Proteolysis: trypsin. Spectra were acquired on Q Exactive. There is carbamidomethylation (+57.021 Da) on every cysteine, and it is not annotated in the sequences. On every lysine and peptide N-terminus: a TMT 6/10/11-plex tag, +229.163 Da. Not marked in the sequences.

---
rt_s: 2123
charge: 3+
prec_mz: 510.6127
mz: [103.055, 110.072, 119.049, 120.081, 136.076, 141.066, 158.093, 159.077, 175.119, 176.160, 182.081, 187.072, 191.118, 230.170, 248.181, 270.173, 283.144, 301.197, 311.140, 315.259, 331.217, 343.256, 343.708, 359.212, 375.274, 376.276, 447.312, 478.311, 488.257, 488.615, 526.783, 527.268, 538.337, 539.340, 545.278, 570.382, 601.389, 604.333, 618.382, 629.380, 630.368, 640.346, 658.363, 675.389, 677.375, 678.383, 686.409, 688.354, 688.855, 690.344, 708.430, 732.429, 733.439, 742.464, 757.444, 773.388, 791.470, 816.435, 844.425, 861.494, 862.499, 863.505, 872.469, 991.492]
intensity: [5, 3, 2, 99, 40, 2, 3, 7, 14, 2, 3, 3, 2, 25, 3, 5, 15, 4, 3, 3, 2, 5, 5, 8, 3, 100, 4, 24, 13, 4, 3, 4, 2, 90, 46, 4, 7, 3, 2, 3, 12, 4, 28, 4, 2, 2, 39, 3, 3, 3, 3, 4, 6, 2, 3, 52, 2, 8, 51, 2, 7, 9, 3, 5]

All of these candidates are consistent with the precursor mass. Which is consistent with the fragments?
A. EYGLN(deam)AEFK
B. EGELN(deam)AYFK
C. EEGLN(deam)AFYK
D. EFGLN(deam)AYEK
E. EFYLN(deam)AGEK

C, peptide EEGLN(deam)AFYK. The matched b and y ions number 2 for A, 10 for B, 14 for C, 2 for D and 3 for E.

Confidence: 99%
Peak identities:
imm(F): 120.081
imm(Y): 136.076
internal-EG-CO: 159.077
internal-EG: 187.072
whole tag: 230.170
y2++: 270.173
internal-FY-CO: 283.144
internal-FY: 311.140
a1: 331.217
y3++: 343.708
b1: 359.212
y1: 376.276
b2: 488.257
b3-H2O: 527.268
y2: 539.340
b3: 545.278
a4: 630.368
b4-H2O: 640.346
b4: 658.363
y3: 686.409
y4: 757.444
b5: 773.388
a6: 816.435
b6: 844.425
y5: 872.469
b7: 991.492